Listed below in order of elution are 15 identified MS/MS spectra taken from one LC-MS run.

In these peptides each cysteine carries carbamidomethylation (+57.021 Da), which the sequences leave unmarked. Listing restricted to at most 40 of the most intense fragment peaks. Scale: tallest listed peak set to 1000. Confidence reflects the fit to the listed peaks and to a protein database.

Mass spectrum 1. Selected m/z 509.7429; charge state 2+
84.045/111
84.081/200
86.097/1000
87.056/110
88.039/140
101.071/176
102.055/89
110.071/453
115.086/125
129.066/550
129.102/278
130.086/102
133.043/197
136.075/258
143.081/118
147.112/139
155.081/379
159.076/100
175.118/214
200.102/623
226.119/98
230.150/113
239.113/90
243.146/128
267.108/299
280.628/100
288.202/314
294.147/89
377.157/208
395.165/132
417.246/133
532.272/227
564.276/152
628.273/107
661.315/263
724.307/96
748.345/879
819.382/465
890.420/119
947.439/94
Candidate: AGAASEDEIR
Certainty: firm, 99%
Precursor mass error: -1.4 ppm
Matched intensity: 61%
Cleavages seen: 9 of 9
Order not shown by the fragments: none
Assigned peaks: immonium E-H2O 84.045 | immonium L/I 86.097 | immonium D 88.039 | a2 101.071 | immonium E 102.055 | int(AA-CO) 115.086 | b2 129.066 | int(AA) 143.081 | int(AS) 159.076 | y1 175.118 | b3 200.102 | y2 288.202 | y3 417.246 | y4 532.272 | y5 661.315 | y6 748.345 | y7 819.382 | y8 890.420 | y9 947.439

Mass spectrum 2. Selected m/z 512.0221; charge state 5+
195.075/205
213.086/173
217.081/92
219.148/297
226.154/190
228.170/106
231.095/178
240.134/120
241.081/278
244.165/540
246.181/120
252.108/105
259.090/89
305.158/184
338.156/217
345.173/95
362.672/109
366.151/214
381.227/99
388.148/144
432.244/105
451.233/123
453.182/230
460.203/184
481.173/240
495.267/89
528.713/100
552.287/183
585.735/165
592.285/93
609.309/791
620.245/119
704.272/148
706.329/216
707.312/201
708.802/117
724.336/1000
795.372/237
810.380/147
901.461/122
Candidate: EEFVKTDDEDTHNNSADGGNHPK
Certainty: good, 90%
Precursor mass error: -2.2 ppm
Matched intensity: 69%
Cleavages seen: 8 of 22
Order not shown by the fragments: F3-S15, P22-K23
Assigned peaks: int(TD) 217.081 | y2-H2O 226.154 | int(VK) 228.170 | a2 231.095 | b2-H2O 241.081 | y2 244.165 | int(HN) 252.108 | b2 259.090 | y6 2+ 305.158 | int(KTD) 345.173 | y7 2+ 362.672 | int(HNN) 366.151 | y3 381.227 | b3-H2O 388.148 | int(HNNS) 453.182 | int(KTDD) 460.203 | y4 495.267 | y5 552.287 | y6-NH3 592.285 | y6 609.309 | y7-H2O 706.329 | y7-NH3 707.312 | y7 724.336 | y8 795.372

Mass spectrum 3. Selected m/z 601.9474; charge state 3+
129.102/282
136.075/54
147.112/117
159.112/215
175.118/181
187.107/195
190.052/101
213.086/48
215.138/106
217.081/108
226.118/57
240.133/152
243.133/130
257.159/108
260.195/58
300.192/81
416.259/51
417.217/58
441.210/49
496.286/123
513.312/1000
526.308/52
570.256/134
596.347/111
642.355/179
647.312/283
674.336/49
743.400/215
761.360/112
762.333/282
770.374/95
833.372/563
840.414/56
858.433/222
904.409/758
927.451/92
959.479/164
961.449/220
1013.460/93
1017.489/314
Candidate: EKSENEQTDTEPQLR
Certainty: firm, 99%
Precursor mass error: -4.4 ppm
Matched intensity: 36%
Cleavages seen: 7 of 14
Order not shown by the fragments: E1-Q7, Q13-L14
Assigned peaks: y1 175.118 | b2-H2O 240.133 | y4 2+ 257.159 | y3 416.259 | y4-NH3 496.286 | y4 513.312 | b5-H2O 570.256 | y5 642.355 | y6 743.400 | y7-H2O 840.414 | y7 858.433 | y8 959.479

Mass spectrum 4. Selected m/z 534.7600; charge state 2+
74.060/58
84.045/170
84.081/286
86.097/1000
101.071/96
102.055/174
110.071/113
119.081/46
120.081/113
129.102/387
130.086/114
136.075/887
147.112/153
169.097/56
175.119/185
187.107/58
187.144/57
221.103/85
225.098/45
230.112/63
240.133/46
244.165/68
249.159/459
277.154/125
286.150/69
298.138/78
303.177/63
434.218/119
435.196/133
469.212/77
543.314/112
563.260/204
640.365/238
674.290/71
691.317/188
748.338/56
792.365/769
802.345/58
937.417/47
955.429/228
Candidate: IYTQEMQR
Certainty: firm, 99%
Precursor mass error: -1.4 ppm
Matched intensity: 69%
Cleavages seen: 7 of 7
Order not shown by the fragments: none
Assigned peaks: immonium T 74.060 | immonium E-H2O 84.045 | immonium L/I 86.097 | immonium Q 101.071 | immonium E 102.055 | immonium Y 136.075 | y1 175.119 | int(TQ) 230.112 | a2 249.159 | b2 277.154 | y2-NH3 286.150 | y2 303.177 | y3 434.218 | y7-H2O 2+ 469.212 | y4 563.260 | y5-NH3 674.290 | y5 691.317 | b6-H2O 748.338 | y6 792.365 | y7-H2O 937.417 | y7 955.429

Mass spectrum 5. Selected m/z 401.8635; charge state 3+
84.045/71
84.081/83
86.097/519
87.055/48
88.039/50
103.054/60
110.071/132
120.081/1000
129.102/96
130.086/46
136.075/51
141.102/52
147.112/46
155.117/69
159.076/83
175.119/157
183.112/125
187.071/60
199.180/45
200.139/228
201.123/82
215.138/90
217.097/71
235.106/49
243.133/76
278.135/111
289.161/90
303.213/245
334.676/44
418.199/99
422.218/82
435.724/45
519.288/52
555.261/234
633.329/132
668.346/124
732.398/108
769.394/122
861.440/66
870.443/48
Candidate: FDATTLHENR
Certainty: firm, 99%
Precursor mass error: +0.6 ppm
Matched intensity: 64%
Cleavages seen: 7 of 9
Order not shown by the fragments: F1-A3
Assigned peaks: immonium E-H2O 84.045 | immonium L/I 86.097 | immonium N 87.055 | immonium D 88.039 | immonium H 110.071 | immonium F 120.081 | int(DA-CO) 159.076 | y1 175.119 | int(DA) 187.071 | int(TL) 215.138 | a2 235.106 | y4 2+ 278.135 | y2 289.161 | y5 2+ 334.676 | y3 418.199 | y7 2+ 435.724 | y4 555.261 | y5 668.346 | y6 769.394 | y7 870.443
Probably co-isolated: NLIEVNTDKR (3+, m/z 401.22): y2 303.213 | y4 519.288 | y5 633.329 | y6 732.398 | y7 861.440

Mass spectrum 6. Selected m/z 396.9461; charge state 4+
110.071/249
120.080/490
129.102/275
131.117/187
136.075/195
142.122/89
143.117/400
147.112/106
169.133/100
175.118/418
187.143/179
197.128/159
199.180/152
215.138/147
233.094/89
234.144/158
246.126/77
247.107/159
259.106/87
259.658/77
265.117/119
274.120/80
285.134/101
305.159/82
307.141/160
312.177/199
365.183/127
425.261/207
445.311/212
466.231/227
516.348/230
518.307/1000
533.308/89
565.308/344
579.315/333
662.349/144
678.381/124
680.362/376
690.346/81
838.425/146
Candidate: GLEYFHNNGQIHR
Certainty: good, 90%
Precursor mass error: -2.5 ppm
Matched intensity: 28%
Cleavages seen: 4 of 12
Order not shown by the fragments: G1-H6, N7-Q10
Assigned peaks: immonium H 110.071 | immonium F 120.080 | immonium Y 136.075 | a2 143.117 | y1 175.118 | y2 312.177 | y3 425.261 | y7 838.425

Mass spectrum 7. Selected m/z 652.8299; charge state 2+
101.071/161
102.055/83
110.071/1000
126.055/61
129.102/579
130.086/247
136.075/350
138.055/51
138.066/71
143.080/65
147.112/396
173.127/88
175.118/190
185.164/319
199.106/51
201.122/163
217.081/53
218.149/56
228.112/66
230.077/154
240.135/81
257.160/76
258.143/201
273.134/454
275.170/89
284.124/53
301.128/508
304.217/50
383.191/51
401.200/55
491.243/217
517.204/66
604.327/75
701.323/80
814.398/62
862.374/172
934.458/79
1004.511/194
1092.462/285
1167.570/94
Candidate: HYTDLAISEQK
Certainty: firm, 99%
Precursor mass error: +3.4 ppm
Matched intensity: 74%
Cleavages seen: 7 of 10
Order not shown by the fragments: T3-D4, L5-A6, S8-E9
Assigned peaks: immonium Q 101.071 | immonium E 102.055 | immonium H 110.071 | y1-H2O 129.102 | y1-NH3 130.086 | immonium Y 136.075 | y1 147.112 | int(IS-CO) 173.127 | int(IS) 201.122 | int(TD) 217.081 | y2-H2O 257.160 | y2-NH3 258.143 | a2 273.134 | y2 275.170 | b2 301.128 | int(TDLA) 401.200 | y4 491.243 | b4 517.204 | y5 604.327 | b6 701.323 | b7 814.398 | y9 1004.511 | y10 1167.570

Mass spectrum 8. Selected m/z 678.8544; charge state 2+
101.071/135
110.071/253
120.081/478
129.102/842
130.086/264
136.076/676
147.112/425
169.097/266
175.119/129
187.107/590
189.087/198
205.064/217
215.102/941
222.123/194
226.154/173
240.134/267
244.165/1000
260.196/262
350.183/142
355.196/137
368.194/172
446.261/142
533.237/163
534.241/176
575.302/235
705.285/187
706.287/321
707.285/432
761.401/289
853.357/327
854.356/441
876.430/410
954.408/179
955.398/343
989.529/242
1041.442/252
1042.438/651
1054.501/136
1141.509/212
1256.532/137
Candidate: (pyro)-QKQLDSVEGELK
Certainty: firm, 99%
Precursor mass error: +0.7 ppm
Matched intensity: 29%
Cleavages seen: 8 of 11
Order not shown by the fragments: Q1-K2, S6-V7, G9-E10
Assigned peaks: immonium Q 101.071 | y1-H2O 129.102 | y1-NH3 130.086 | y1 147.112 | b2-H2O 222.123 | b2 240.134 | y2 260.196 | b3-H2O 350.183 | b3 368.194 | y4 446.261 | y5 575.302 | y7 761.401 | y8 876.430

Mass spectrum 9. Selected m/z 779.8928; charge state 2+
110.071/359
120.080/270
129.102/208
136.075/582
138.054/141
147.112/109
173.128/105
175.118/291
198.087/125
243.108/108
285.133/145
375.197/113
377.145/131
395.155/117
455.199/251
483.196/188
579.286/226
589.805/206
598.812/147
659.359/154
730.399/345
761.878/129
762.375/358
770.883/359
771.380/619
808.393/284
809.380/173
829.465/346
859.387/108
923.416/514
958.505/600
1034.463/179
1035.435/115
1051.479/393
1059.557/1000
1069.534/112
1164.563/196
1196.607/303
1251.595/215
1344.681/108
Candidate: QSFHTEVANWIAR
Certainty: firm, 99%
Precursor mass error: +1.4 ppm
Matched intensity: 52%
Cleavages seen: 7 of 12
Order not shown by the fragments: Q1-F3, N9-A12
Assigned peaks: immonium H 110.071 | immonium F 120.080 | y1 175.118 | b2-H2O 198.087 | int(FH) 285.133 | b4-NH3 483.196 | y10-H2O 2+ 589.805 | y10 2+ 598.812 | y5 659.359 | y6 730.399 | p-H2O 2+ 770.883 | p-NH3 2+ 771.380 | y7 829.465 | y8 958.505 | y9 1059.557 | y10 1196.607

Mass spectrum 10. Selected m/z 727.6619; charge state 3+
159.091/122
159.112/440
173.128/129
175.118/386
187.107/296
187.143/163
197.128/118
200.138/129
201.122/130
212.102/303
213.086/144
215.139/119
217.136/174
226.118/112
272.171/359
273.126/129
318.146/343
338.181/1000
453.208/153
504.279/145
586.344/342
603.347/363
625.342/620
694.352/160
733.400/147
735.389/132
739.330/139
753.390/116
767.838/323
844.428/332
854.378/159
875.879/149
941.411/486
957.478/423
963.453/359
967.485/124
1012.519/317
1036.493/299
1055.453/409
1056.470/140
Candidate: KFVEVMNDYNSCQIDYR
Certainty: firm, 99%
Precursor mass error: -1.3 ppm
Matched intensity: 35%
Cleavages seen: 10 of 16
Order not shown by the fragments: K1-E4, M6-D8, Q13-I14
Assigned peaks: y1 175.118 | y2 338.181 | y3 453.208 | b4 504.279 | b5 603.347 | y5 694.352 | y6 854.378 | y7 941.411 | b8 963.453 | y8 1055.453

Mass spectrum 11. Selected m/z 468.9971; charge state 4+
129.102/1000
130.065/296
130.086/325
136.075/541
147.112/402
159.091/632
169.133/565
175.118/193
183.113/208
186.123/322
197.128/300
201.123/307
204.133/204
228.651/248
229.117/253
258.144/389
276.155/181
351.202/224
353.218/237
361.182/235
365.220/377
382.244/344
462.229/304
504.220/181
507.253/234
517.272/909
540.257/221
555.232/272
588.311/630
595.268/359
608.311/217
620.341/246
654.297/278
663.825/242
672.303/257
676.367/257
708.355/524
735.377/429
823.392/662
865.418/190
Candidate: GKPVFETGPHFTLWEK
Certainty: good, 90%
Precursor mass error: +1.2 ppm
Matched intensity: 37%
Cleavages seen: 7 of 15
Order not shown by the fragments: G1-K2, P3-V4, F5-E6, T7-F11, T12-L13
Assigned peaks: y1-H2O 129.102 | y1-NH3 130.086 | y1 147.112 | immonium W 159.091 | b4-NH3 2+ 183.113 | b2 186.123 | y2-H2O 258.144 | y2 276.155 | b4-NH3 365.220 | b4 382.244 | y3 462.229 | y10 2+ 608.311 | y11-H2O 2+ 663.825 | y5 676.367

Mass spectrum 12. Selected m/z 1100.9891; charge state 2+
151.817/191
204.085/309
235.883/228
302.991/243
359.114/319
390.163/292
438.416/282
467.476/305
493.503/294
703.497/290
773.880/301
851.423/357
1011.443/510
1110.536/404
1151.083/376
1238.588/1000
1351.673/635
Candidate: GQCDM(ox)ELIQVCNENSLFK
Certainty: good, 90%
Precursor mass error: +1.7 ppm
Matched intensity: 46%
Cleavages seen: 5 of 17
Order not shown by the fragments: G1-L7, N12-K18
Assigned peaks: y7 851.423 | y8 1011.443 | y9 1110.536 | y10 1238.588 | y11 1351.673

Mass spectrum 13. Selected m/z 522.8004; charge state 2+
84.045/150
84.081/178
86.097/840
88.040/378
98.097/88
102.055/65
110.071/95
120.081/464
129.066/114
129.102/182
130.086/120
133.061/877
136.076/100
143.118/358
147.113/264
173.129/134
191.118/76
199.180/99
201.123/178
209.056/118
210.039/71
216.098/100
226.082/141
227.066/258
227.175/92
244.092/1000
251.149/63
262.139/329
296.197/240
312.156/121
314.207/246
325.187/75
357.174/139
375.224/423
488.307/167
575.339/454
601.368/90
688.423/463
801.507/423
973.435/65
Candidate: DQLLSILDK
Certainty: firm, 99%
Precursor mass error: -0.0 ppm
Matched intensity: 71%
Cleavages seen: 7 of 8
Order not shown by the fragments: D1-Q2
Assigned peaks: immonium Q-NH3 84.045 | immonium K-NH3 84.081 | immonium L/I 86.097 | a1 88.040 | y1-H2O 129.102 | y1-NH3 130.086 | y1 147.113 | int(LS-CO) 173.129 | int(LL-CO) 199.180 | int(LS) 201.123 | a2 216.098 | b2-H2O 226.082 | b2-NH3 227.066 | int(LL) 227.175 | b2 244.092 | y2 262.139 | int(LLS-H2O) 296.197 | int(LLS) 314.207 | b3 357.174 | y3 375.224 | y4 488.307 | y5 575.339 | y6 688.423 | y7 801.507

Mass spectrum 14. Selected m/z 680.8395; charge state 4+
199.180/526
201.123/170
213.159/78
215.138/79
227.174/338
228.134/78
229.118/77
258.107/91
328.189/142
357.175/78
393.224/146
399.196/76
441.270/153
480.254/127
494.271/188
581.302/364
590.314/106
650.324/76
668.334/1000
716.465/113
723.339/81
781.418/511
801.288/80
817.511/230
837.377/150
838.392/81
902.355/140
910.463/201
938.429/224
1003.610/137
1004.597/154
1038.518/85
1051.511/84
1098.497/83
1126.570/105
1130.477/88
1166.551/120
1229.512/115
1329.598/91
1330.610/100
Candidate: LIVDLTSSNCSHQVQQELSSTFAR
Certainty: good, 90%
Precursor mass error: +2.0 ppm
Matched intensity: 63%
Cleavages seen: 9 of 23
Order not shown by the fragments: V3-D4, L5-Q15, F22-R24
Assigned peaks: a2 199.180 | int(LS) 201.123 | int(IV) 213.159 | int(LT) 215.138 | b2 227.174 | int(QV) 228.134 | int(DL) 229.118 | int(QE) 258.107 | int(IVD) 328.189 | y3 393.224 | b4 441.270 | y4 494.271 | y5 581.302 | y6-H2O 650.324 | y6 668.334 | y7 781.418 | y8 910.463 | y9 1038.518

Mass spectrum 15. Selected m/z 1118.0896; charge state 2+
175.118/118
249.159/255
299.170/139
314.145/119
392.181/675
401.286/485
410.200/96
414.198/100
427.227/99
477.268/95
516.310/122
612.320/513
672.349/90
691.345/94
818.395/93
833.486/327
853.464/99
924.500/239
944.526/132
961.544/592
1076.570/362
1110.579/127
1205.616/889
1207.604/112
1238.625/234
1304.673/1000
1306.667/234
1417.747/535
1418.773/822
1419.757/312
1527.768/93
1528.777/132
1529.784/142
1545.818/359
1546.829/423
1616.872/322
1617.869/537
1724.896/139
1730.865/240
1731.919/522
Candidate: LYDINAQLVEDQGFLDLLR
Certainty: firm, 99%
Precursor mass error: +2.8 ppm
Matched intensity: 66%
Cleavages seen: 12 of 18
Order not shown by the fragments: L1-D3, I4-N5, G13-L15
Assigned peaks: y1 175.118 | a2 249.159 | int(INA) 299.170 | int(NAQ) 314.145 | b3 392.181 | y3 401.286 | int(DINA) 414.198 | int(INAQ) 427.227 | y4 516.310 | b7 818.395 | y7 833.486 | y8-NH3 944.526 | y8 961.544 | y9 1076.570 | y10 1205.616 | y11 1304.673 | y12 1417.747 | y13-NH3 1528.777 | y13-NH3 isotope 1529.784 | y13 1545.818 | y13 isotope 1546.829 | y14 1616.872 | y14 isotope 1617.869

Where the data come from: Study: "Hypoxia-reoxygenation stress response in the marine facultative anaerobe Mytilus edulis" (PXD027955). Source species: Mytilus edulis. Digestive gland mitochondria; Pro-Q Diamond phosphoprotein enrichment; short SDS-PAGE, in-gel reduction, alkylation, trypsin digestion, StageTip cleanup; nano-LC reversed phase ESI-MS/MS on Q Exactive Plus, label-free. Sample conditions: material: digestive gland mitochondria; extract: phosphoprotein enrichment; treatment: normoxic control. Digestion protease: trypsin.